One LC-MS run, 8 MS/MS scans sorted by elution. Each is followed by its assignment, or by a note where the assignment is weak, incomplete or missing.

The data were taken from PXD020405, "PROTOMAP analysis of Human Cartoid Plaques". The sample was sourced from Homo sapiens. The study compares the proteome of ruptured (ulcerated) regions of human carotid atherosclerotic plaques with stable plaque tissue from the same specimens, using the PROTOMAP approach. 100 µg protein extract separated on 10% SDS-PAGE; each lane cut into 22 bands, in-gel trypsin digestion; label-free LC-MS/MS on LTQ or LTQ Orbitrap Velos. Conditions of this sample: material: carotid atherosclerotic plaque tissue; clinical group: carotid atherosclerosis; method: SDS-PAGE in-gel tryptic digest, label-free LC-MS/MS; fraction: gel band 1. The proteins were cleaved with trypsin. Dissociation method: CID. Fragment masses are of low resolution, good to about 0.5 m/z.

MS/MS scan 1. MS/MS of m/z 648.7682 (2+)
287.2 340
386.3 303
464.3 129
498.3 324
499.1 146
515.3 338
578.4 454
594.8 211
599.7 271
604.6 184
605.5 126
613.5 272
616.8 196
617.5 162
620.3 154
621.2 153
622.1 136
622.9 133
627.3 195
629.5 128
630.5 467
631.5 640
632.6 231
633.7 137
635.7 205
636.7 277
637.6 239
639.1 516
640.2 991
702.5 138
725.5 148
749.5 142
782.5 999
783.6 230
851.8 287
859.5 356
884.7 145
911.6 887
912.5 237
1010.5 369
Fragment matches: 782.5 is y6 | 640.2 is p-H2O++ | 911.6 is y7 | 578.4 is y4 | 1010.5 is y8 | 287.2 is b2 | 515.3 is b4 | 498.3 is b4-NH3 | 386.3 is b3 | 912.5 is y7 isotope | 783.6 is y6 isotope | 725.5 is y5 | 499.1 is b4-NH3 isotope | 702.5 is b6-NH3 | 464.3 is y3
Shortlist:
1. D[+57.0215]NVEGFNC[+57.0215]ER 0.65
2. [+57.0215]-DNVEGFNC[+57.0215]ER 0.10
3. none of these 0.25
The doubt is over which residue is modified.
Neutral mass: 1295.522 Da

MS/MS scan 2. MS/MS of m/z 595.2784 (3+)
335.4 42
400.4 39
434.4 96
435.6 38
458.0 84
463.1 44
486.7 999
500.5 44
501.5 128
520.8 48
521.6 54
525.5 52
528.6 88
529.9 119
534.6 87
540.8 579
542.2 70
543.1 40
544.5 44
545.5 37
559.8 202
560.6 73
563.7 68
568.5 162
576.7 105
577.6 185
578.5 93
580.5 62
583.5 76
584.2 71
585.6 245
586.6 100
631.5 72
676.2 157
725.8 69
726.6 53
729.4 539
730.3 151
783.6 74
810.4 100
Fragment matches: 585.6 is b11-H2O++ | 577.6 is y10++ | 568.5 is y10-H2O++ | 676.2 is b12++ | 501.5 is b9++ | 529.9 is b10++ | 434.4 is y3 | 458.0 is b8++ | 783.6 is y6 | 631.5 is b5 | 544.5 is b4 | 335.4 is y2 | 400.4 is b7++
Shortlist:
1. LHH[+57.0215]VSPADSGEYVC[+57.0215]R 0.30
2. LH[+57.0215]HVSPADSGEYVC[+57.0215]R 0.30
3. [+57.0215]-LHHVSPADSGEYVC[+57.0215]R 0.10
4. none of these 0.30
The doubt is over which residue is modified.
Neutral mass: 1782.813 Da

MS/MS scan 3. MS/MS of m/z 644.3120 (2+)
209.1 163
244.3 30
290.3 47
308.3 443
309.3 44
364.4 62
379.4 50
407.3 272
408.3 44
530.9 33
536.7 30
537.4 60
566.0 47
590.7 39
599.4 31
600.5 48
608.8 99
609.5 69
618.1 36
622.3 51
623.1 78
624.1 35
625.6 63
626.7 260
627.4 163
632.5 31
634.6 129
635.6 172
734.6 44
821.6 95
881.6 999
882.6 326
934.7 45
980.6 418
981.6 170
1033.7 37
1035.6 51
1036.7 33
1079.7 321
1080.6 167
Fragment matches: 881.6 is y7 | 308.3 is b3 | 980.6 is y8 | 882.6 is y7 isotope | 1079.7 is y9 | 407.3 is b4 | 635.6 is p-H2O++ | 981.6 is y8 isotope | 1080.6 is y9 isotope | 209.1 is b2 | 608.8 is y10++ | 379.4 is a4 | 290.3 is b3-H2O | 408.3 is b4 isotope
Shortlist:
1. AHVVPC[+57.0215]FD[+57.0215]ASK 0.70
2. none of these 0.30
Neutral mass: 1286.609 Da

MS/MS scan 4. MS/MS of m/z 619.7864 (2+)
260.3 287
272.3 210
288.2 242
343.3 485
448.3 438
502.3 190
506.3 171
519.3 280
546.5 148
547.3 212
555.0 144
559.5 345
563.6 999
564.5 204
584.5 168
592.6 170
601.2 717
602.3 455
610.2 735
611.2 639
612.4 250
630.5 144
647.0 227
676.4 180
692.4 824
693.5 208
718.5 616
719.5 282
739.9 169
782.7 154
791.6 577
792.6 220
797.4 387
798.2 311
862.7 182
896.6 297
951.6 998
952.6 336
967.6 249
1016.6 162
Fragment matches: 563.6 is y5 | 951.6 is y8 | 692.4 is y6 | 791.6 is y7 | 343.3 is y3 | 448.3 is b3 | 952.6 is y8 isotope | 896.6 is b7 | 260.3 is a2 | 519.3 is a4 | 967.6 is b8 | 288.2 is b2 | 792.6 is y7 isotope | 547.3 is b4 | 272.3 is y2 | 693.5 is y6 isotope | 564.5 is y5 isotope | 676.4 is b5 | 506.3 is y4 | 546.5 is y5-NH3
Shortlist:
1. C[+71.0371]LC[+57.0215]VEGYAPR 0.75
2. none of these 0.25
Neutral mass: 1237.558 Da

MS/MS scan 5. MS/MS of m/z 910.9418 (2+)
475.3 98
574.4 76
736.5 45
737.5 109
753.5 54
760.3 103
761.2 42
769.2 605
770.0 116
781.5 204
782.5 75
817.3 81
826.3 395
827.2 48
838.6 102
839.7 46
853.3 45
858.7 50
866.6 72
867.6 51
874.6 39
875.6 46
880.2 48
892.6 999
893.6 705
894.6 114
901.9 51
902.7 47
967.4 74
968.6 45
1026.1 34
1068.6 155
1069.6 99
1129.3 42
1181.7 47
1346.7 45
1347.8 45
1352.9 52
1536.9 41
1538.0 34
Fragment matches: 769.2 is y13++ | 826.3 is y14++ | 1068.6 is y8 | 737.5 is y5 | 760.3 is y13-H2O++ | 838.6 is y6 | 1069.6 is y8 isotope | 475.3 is y3 | 574.4 is y4 | 967.4 is y7 | 753.5 is b8 | 1352.9 is y11 | 1181.7 is y9 | 839.7 is y6 isotope | 736.5 is b8-NH3 | 1346.7 is b13 | 1347.8 is b13 isotope | 968.6 is y7 isotope | 1536.9 is y13 | 1538.0 is y13 isotope
Shortlist:
1. VANPSGNLTETYVQD[+57.0215]R 0.70
2. none of these 0.30
Neutral mass: 1819.869 Da

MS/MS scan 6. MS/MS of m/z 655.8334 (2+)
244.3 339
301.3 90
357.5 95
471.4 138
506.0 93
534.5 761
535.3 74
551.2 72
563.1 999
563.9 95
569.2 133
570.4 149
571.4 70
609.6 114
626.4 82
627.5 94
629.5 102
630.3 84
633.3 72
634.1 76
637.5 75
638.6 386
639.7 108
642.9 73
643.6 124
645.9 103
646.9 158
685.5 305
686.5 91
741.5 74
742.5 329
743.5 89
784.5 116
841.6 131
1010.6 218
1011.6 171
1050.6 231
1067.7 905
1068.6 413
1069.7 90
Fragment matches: -
Shortlist: no peptide assigned
Neutral mass: 1309.652 Da

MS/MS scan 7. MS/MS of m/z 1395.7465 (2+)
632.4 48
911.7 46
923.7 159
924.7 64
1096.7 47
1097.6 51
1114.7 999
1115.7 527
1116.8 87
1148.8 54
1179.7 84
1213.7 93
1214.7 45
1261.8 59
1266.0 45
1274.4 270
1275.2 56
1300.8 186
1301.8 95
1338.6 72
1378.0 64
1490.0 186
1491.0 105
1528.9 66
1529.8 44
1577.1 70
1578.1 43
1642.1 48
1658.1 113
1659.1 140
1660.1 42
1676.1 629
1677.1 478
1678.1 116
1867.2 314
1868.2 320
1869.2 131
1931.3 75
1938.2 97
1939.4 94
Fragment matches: 1114.7 is y11 | 1676.1 is b17 | 1115.7 is y11 isotope | 1677.1 is b17 isotope | 1868.2 is y18 isotope | 1867.2 is y18 | 1274.4 is y25++ | 1490.0 is b15 | 1300.8 is y13 | 923.7 is b10 | 1659.1 is b17-NH3 | 1658.1 is b17-H2O | 1491.0 is b15 isotope | 1938.2 is y19 | 1301.8 is y13 isotope | 1213.7 is y12 | 1931.3 is b20 | 1338.6 is y26++ | 1577.1 is b16 | 1528.9 is y15 | 924.7 is b10 isotope | 1261.8 is b13 | 1148.8 is b12 | 1097.6 is y11-NH3 | 632.4 is y6 | 1642.1 is y16 | 1096.7 is y11-H2O | 1214.7 is y12 isotope | 1529.8 is y15 isotope | 1578.1 is b16 isotope | 1660.1 is b17-NH3 isotope
Shortlist:
1. GGKPGLTIQAPQLEVSVPSANIEGLEGK with an M+1 precursor 0.75
2. GGKPGLTIQAPQLEVSVPSAN[+0.9840]IEGLEGK 0.05
3. none of these 0.20
Neutral mass: 2789.478 Da (M+1 peak)

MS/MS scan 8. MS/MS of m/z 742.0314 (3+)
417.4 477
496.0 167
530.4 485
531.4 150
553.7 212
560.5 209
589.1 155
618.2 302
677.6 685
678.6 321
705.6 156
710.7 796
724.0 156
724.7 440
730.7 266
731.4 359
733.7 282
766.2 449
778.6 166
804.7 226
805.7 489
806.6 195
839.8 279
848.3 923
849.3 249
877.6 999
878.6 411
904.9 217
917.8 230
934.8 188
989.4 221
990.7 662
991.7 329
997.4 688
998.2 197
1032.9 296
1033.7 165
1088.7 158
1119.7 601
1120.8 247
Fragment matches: -
Shortlist: not identified
Neutral mass: 2223.072 Da